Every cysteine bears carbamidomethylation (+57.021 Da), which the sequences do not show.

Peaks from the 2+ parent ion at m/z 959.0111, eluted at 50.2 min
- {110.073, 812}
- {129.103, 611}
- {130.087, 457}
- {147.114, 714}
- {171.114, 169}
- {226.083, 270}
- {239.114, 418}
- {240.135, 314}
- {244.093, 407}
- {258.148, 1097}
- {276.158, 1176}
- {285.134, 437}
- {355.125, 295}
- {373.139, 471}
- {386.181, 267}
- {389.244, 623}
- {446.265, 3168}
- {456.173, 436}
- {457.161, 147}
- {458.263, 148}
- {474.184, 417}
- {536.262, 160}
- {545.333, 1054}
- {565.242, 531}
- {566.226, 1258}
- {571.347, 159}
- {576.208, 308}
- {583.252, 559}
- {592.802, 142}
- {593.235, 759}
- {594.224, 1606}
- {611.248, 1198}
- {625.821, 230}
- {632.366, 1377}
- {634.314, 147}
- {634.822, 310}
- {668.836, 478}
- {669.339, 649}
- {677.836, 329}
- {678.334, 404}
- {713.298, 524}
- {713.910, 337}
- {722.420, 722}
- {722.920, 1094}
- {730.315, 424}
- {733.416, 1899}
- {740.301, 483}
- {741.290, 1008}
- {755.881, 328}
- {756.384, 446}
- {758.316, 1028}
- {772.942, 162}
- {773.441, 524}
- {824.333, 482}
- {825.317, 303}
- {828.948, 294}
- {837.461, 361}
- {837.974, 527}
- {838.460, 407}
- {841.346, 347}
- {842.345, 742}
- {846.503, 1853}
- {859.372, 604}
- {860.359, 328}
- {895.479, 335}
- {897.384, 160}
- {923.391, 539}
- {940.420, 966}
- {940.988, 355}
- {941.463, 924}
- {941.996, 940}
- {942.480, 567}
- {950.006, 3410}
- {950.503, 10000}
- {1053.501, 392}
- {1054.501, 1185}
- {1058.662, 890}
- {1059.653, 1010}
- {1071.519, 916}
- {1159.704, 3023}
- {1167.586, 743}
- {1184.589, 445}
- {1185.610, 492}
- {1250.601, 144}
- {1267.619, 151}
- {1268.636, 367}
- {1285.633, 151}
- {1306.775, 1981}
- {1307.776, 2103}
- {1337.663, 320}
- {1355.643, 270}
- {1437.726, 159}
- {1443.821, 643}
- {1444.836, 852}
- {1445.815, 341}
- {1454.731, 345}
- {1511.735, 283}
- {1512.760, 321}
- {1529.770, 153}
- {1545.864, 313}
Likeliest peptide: QDETHFTVIITSVGLEK
Conf.: 99%
Alternatives: nothing close
Precursor mass error: +9.7 ppm | Explained intensity: 80% | Protein's organism: Homo sapiens | Precursor neutral mass: 1916.008 Da
Marked peaks: imm H at 110.073 | y1-H2O at 129.103 | y1-NH3 at 130.087 | y1 at 147.114 | GL internal at 171.114 | b2-H2O at 226.083 | TH internal at 239.114 | b2 at 244.093 | y2-H2O at 258.148 | y2 at 276.158 | HF internal at 285.134 | b3-H2O at 355.125 | b3 at 373.139 | y3 at 389.244 | y4 at 446.265 | b4-H2O at 456.173 | b4-NH3 at 457.161 | b4 at 474.184 | b9++ at 536.262 | y5 at 545.333 | y11-H2O++ at 571.347 | a5 at 583.252 | b10++ at 592.802 | b5-H2O at 593.235 | b5-NH3 at 594.224 | b5 at 611.248 | y6 at 632.366 | b11-NH3++ at 634.822 | b12-H2O++ at 677.836 | b12-NH3++ at 678.334 | y13-NH3++ at 713.910 | y13++ at 722.420 | y13++ isotope at 722.920 | y7 at 733.416 | b6-H2O at 740.301 | b6-NH3 at 741.290 | b14-H2O++ at 755.881 | b14-NH3++ at 756.384 | b6 at 758.316 | y14++ at 772.942 | y15-NH3++ at 828.948 | y15++ at 837.461 | b7-H2O at 841.346 | b7-NH3 at 842.345 | y8 at 846.503 | b7 at 859.372 | b8-H2O at 940.420 | prec-H2O++ at 950.006 | prec-NH3++ at 950.503 | b9-H2O at 1053.501 | b9-NH3 at 1054.501 | y10 at 1058.662 | b9 at 1071.519 | y11 at 1159.704 | b10-NH3 at 1167.586 | b10 at 1184.589 | b11-NH3 at 1268.636 | b11 at 1285.633 | y12 at 1306.775 | y12 isotope at 1307.776 | b12-NH3 at 1355.643 | y13 at 1443.821 | y13 isotope at 1444.836 | b13-NH3 at 1454.731 | b14-NH3 at 1511.735

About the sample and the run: Species of origin: Homo sapiens. Peptides were produced with trypsin as the protease. Fragmentation = HCD.